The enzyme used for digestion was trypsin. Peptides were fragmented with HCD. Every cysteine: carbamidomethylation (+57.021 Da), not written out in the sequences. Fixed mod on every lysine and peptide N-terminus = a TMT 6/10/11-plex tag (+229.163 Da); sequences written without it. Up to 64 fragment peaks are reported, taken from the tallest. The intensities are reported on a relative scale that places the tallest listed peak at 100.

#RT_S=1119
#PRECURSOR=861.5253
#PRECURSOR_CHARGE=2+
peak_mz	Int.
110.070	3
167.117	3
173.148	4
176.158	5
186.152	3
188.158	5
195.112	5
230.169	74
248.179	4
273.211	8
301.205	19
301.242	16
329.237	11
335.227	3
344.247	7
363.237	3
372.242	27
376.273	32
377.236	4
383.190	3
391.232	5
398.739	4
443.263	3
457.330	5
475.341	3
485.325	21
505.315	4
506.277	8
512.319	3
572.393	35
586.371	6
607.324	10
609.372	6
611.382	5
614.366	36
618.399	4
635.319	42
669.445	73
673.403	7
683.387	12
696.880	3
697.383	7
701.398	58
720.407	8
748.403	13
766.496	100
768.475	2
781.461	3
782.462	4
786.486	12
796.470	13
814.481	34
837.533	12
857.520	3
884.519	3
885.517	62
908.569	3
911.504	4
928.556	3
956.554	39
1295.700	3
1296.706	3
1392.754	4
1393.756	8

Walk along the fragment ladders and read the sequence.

At charge 2+, a precursor m/z of 861.5253 gives a neutral mass of 1721.036 Da.

With water plus a proton (19.018) as the starting point, the y ladder from the C-terminus reads:
y1 376.273: +357.255 = K(+229.16)
y2 475.341: +99.068 = V
y3 572.393: +97.052 = P
y4 669.445: +97.052 = P
y5 766.496: +97.051 = P
y6 837.533: +71.037 = A
y7 908.569: +71.036 = A
Step from the final y ion to the whole peptide (MH+): 813.47 = a stretch that the mass alone does not identify

b series read N-terminus first; origin at a proton (1.007):
b1 301.205: +300.198 = A with the terminal +229.16
b2 372.242: +71.037 = A
b3 485.325: +113.083 = L/I
b4 614.366: +129.041 = E
b5 701.398: +87.032 = S
b6 814.481: +113.083 = L/I
b7 885.517: +71.036 = A
b8 956.554: +71.037 = A

Match = AALESIAAPPPVK, mass (calc.) = 1721.049 Da. Caveat: nothing in these steps tells L from I.

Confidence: firm, 99%
Assigned peaks:
376.273  y1
475.341  y2
572.393  y3
669.445  y4
766.496  y5
837.533  y6
908.569  y7
301.205  b1
372.242  b2
485.325  b3
614.366  b4
701.398  b5
814.481  b6
885.517  b7
956.554  b8
683.387  b5-H2O
796.470  b6-H2O
273.211  a1
344.247  a2
457.330  a3
586.371  a4
673.403  a5
786.486  a6
857.520  a7
928.556  a8
167.117  int. PP-CO
195.112  int. PP
391.232  int. PPPV
230.169  cleaved tag